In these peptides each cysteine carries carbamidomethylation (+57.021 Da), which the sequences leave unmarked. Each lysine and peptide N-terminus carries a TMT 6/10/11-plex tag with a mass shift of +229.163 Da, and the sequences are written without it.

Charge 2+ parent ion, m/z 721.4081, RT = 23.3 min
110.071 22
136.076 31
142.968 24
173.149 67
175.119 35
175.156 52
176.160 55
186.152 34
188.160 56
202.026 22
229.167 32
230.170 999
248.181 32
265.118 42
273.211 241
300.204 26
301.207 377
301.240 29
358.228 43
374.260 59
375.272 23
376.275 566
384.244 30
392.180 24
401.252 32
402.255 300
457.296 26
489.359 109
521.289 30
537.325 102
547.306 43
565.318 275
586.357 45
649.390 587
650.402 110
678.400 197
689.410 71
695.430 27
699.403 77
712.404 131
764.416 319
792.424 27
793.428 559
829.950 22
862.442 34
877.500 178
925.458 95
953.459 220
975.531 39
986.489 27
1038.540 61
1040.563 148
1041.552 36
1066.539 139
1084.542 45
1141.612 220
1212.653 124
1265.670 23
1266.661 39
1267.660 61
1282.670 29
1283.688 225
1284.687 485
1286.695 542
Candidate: ATYLDCIK
Chance of being right: 0.99
Modifications: only the fixed ones
Molecular formula: C59[13C]8H110N12[15N]2O18S
Bonds covered: 7 of 7
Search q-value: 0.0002
Neutral mass: 1440.802 Da
Fragment matches: immonium Y (136.08) | whole tag (230.17) | int(TY) (265.12) | a1 (273.21) | b1 (301.21) | a2 (374.26) | y1 (376.28) | b2-H2O (384.24) | int(YLD) (392.18) | b2 (402.26) | y2 (489.36) | a3 (537.33) | b3-H2O (547.31) | b3 (565.32) | y3 (649.39) | a4 (650.40) | b4 (678.40) | prec-H2O^2 (712.40) | y4 (764.42) | b5 (793.43) | y5 (877.50) | a6 (925.46) | b6 (953.46) | y6 (1040.56) | b7 (1066.54) | y7 (1141.61)

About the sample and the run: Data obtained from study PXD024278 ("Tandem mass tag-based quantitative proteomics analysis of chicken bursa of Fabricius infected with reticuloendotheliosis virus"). Species sampled: Gallus gallus. Sample details: strain: specific-pathogen-free chicken; material: bursa of Fabricius; fraction: 5. Digest: trypsin. MS instrument: Q Exactive Plus | fragmentation: HCD.